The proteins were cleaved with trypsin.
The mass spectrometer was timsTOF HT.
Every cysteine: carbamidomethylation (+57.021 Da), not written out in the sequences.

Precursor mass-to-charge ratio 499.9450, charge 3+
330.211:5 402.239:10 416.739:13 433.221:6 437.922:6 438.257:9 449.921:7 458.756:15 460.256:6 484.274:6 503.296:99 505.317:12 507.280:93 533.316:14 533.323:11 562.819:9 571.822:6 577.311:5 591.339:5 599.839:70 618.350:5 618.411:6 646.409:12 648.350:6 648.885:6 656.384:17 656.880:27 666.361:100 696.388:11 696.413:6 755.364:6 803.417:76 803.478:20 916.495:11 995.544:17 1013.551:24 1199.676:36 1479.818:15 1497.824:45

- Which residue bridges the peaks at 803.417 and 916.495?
  The observed gap, 113.078, agrees with the residue mass of leucine or isoleucine (L/I), 113.084.

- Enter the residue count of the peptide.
  14 amino acid residues.

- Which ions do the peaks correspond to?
  * 503.30 = y5
* 666.36 = y6
* 803.42 = y7
* 916.50 = y8
* 458.76 = y8²⁺
* 1013.55 = y9
* 507.28 = y9²⁺
* 599.84 = y11²⁺
* 656.38 = y12²⁺
* 437.92 = y12³⁺
* 416.74 = b8²⁺
* 995.54 = b9
* 577.31 = b11²⁺
* 648.35 = y6-H2O
* 562.82 = y10-NH3²⁺
* 1497.82 = prec
* 438.26 = y12³⁺ isotope

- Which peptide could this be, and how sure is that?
  DALGKPLHYTGVAR - secure